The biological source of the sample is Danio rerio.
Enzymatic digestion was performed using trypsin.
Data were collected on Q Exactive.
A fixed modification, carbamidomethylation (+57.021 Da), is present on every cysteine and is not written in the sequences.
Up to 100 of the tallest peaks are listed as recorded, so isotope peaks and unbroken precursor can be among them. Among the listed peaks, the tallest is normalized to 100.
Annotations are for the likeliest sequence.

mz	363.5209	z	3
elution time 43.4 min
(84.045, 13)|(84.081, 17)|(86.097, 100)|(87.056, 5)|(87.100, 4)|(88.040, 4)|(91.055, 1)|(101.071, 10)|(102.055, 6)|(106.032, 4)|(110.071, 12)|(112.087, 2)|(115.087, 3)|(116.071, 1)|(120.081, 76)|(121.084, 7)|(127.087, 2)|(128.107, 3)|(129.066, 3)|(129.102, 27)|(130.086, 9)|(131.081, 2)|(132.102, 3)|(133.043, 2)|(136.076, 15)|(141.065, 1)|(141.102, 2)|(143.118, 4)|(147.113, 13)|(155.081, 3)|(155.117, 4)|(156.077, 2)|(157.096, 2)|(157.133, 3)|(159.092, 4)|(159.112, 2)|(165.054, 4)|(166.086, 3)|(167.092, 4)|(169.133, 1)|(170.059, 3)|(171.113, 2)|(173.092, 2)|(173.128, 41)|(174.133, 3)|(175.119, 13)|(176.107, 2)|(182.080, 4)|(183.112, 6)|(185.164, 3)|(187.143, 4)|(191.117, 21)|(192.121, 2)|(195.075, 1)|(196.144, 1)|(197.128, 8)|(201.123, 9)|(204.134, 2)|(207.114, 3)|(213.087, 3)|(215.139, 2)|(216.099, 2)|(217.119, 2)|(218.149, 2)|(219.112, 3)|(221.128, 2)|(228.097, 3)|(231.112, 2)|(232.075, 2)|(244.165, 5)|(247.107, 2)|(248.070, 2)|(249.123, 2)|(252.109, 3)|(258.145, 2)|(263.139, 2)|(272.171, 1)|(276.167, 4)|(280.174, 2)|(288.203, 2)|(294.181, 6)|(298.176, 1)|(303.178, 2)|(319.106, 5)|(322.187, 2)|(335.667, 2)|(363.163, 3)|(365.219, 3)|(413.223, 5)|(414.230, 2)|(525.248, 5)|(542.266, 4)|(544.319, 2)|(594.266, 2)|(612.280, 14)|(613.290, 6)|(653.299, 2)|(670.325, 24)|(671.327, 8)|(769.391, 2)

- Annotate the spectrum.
  120.081: immonium F | 670.325: y6 | 191.117: a2 | 175.119: y1 | 84.045: immonium E-H2O | 110.071: immonium H | 671.327: y6 13C | 121.084: immonium F 13C | 102.055: immonium E | 413.223: y3 | 525.248: y4-NH3 | 276.167: y2 | 542.266: y4 | 219.112: b2 | 207.114: y3++ | 769.391: y7 | 335.667: y6++ | 192.121: a2 13C | 653.299: y6-NH3 | 112.087: immonium R-NH3 | 414.230: y3 13C | 258.145: int TVG

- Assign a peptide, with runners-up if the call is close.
  AFTVGAEHTR
Match confidence: 99%
Not ruled out: nothing close

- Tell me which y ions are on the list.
  y1, y2, y3, y4, y6 and y7.

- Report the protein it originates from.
  Collagen alpha-1(XIV) chain isoform X4 (col14a1b, A0AC58HZE6), residues 174 to 183.

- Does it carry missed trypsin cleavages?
  None.

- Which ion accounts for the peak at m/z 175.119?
  You are looking at y1 at m/z 175.119, which corresponds to the last residue (R), charge 1+.